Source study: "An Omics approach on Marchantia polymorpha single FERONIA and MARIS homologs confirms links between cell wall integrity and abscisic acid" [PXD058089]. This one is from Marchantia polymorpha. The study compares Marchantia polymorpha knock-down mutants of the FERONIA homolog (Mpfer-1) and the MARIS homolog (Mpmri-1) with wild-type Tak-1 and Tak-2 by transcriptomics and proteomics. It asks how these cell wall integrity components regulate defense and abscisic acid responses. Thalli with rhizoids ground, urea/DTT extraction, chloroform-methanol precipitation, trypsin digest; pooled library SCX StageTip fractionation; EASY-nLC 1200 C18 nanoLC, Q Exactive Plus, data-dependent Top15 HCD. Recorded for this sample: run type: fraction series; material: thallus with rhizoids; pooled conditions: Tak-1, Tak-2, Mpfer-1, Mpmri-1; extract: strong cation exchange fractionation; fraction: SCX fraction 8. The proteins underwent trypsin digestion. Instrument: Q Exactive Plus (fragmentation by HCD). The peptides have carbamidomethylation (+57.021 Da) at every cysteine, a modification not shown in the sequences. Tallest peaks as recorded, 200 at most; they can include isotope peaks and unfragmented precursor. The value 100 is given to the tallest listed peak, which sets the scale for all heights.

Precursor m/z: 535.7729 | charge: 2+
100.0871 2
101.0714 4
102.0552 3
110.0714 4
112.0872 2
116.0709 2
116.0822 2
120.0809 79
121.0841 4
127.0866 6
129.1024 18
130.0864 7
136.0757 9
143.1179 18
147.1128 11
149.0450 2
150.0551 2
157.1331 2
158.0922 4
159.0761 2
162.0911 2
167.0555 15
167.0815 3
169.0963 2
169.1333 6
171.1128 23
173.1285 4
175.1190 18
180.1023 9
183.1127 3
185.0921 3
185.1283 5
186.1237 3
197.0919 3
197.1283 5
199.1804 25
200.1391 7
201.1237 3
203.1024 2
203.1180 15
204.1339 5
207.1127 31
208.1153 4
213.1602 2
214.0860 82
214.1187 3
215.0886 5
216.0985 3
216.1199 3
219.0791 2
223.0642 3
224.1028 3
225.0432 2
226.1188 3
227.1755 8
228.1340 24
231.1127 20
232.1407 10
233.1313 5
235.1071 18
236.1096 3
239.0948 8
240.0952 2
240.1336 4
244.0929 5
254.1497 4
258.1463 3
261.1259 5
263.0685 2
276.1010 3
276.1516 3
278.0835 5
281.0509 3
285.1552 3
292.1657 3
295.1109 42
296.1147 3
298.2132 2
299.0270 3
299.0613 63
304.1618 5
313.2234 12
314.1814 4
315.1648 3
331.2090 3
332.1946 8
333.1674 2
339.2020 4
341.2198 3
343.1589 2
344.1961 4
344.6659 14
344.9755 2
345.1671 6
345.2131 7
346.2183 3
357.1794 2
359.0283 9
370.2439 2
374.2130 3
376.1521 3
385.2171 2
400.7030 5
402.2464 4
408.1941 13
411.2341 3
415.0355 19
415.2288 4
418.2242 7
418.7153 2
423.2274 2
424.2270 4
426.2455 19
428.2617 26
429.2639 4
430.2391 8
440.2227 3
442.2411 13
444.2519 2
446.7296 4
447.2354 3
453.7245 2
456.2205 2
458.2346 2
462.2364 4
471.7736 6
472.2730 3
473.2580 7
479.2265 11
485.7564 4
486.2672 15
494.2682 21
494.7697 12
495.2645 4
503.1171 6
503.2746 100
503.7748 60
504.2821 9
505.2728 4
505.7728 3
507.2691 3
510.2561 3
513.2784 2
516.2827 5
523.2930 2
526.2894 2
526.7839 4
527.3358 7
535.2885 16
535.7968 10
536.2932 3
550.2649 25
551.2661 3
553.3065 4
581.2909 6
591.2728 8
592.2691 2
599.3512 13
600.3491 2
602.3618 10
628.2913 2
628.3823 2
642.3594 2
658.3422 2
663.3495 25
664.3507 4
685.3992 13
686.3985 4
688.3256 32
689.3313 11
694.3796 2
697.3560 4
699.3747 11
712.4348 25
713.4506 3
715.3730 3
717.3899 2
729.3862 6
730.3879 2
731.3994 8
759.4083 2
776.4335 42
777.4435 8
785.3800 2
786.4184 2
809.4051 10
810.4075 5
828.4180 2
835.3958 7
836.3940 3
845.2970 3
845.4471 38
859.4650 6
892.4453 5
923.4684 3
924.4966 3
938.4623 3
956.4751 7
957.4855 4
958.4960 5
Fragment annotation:
mz,ion
147.11,y1 +K
204.13,y2 +G
332.19,y3 +Q
479.23,y4 +M(ox)
550.26,y5 +A
663.35,y6 +L
776.43,y7 +L
923.47,y8 +M(ox)
462.24,y8^2
295.11,b2 +FM(ox)
408.19,b3 +L
129.10,y1-H2O
130.09,y1-NH3
186.12,y2-H2O
314.18,y3-H2O
315.16,y3-NH3
415.23,y4-CH4SO
486.27,y5-CH4SO
599.35,y6-CH4SO
712.43,y7-CH4SO
759.41,y7-NH3
859.47,y8-CH4SO
430.24,y8-CH4SO^2
453.72,y8-NH3^2
231.11,b2-CH4SO
344.20,b3-CH4SO
503.77,precursor-CH4SO^2
298.21,internal LLA
374.21,internal M(ox)LL
101.07,imm(Q)
120.08,imm(F)
121.08,imm(F) iso1
296.11,b2 iso1
551.27,y5 iso1
600.35,y6-CH4SO iso1
664.35,y6 iso1
777.44,y7 iso1
First choice: FM(ox)LLAM(ox)QGK, secure
Modifications: oxidation on M2 and oxidation on M6 | Elemental formula: C47H79N11O13S2 | Precursor error: +1.1 ppm | Explained intensity: 29% | Bonds covered: 8 of 8 | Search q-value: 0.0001 | From protein: UDP-glucose 4,6-dehydratase (AXG93_4666s1170, A0A176W4M3) | Location: 208-216 | Species: Marchantia polymorpha